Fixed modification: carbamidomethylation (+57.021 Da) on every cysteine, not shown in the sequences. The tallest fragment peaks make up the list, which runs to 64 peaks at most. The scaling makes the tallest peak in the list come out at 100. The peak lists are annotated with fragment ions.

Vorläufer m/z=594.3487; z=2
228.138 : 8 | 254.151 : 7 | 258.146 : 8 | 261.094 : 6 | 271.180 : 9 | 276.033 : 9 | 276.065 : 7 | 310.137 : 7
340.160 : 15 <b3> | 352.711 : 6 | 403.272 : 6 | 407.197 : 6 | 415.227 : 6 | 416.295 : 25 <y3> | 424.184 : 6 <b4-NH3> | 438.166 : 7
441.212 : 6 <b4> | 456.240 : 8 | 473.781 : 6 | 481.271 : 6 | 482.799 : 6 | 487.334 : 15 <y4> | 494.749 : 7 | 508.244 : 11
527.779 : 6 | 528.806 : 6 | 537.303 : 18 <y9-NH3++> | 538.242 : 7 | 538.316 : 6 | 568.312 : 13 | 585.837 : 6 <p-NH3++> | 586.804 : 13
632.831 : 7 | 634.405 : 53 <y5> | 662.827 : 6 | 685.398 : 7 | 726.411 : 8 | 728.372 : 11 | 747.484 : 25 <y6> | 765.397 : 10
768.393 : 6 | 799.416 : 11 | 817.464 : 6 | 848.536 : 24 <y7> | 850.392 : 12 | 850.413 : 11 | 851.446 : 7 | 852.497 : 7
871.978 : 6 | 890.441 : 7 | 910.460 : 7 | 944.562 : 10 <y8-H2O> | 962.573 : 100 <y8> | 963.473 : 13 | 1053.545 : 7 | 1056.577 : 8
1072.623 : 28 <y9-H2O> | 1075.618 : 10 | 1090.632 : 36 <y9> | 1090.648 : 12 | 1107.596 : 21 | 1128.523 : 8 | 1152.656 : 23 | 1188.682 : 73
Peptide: PQNTLFAIKR, probability 99%
Molecular formula: C54H90N16O14
Cleavages seen: 7 of 9
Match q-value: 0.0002
Organism: Escherichia coli
Termini: one end was not made by the enzyme
Order not shown by the fragments: I8-R10

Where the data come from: Species listed for the study: Saccharomyces cerevisiae and Escherichia coli str. K-12 substr. W3110. Sample conditions: extract: newly synthesised protein eluate (amino acid-blocked streptavidin beads). Enzyme: trypsin. The measurements were made on Bruker Daltonics timsTOF series.